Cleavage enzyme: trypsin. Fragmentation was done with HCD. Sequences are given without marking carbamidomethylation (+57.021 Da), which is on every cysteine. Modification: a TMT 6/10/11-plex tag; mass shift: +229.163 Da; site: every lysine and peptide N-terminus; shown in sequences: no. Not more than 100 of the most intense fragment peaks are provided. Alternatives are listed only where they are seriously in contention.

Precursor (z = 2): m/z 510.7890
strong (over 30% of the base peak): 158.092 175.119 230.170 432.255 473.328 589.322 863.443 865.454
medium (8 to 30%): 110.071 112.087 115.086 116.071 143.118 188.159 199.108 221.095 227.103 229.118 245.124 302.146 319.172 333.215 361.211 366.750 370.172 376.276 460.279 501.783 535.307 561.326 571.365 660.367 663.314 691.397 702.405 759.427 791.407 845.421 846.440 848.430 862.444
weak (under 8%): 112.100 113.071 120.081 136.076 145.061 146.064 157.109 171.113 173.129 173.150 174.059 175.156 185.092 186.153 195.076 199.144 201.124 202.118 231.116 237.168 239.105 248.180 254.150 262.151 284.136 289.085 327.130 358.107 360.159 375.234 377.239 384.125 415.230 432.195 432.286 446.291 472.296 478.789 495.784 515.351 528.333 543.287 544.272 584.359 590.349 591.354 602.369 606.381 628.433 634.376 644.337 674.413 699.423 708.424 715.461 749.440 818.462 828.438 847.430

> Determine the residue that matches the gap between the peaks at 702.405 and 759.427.
The interval measures 57.022 and matches glycine (G), residue mass 57.021.

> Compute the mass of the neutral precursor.
The m/z less the proton mass (1.00728), all multiplied by 2, is 1019.563 Da.

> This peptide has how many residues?
7 amino acid residues.

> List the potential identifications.
MVEIGSR (near certain, 99%)

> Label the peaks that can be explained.
| m/z | ion |
|---|---|
| 112.087 | imm R-17 |
| 157.109 | y1-18 |
| 158.092 | y1-17 |
| 175.119 | y1 |
| 230.170 | whole tag |
| 245.124 | y2-17 |
| 262.151 | y2 |
| 302.146 | y3-17 |
| 319.172 | y3 |
| 333.215 | a1 |
| 361.211 | b1 |
| 415.230 | y4-17 |
| 432.255 | y4 |
| 432.286 | a2 |
| 460.279 | b2 |
| 501.783 | precursor-18^2+ |
| 543.287 | y5-18 |
| 544.272 | y5-17 |
| 561.326 | a3 |
| 589.322 | b3 |
| 660.367 | y6 |
| 674.413 | a4 |
| 702.405 | b4 |
| 759.427 | b5 |

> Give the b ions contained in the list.
b1, b2, b3, b4 and b5.

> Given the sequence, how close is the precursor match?
Computed m/z 510.7891, giving -0.2 ppm error.

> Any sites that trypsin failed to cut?
None.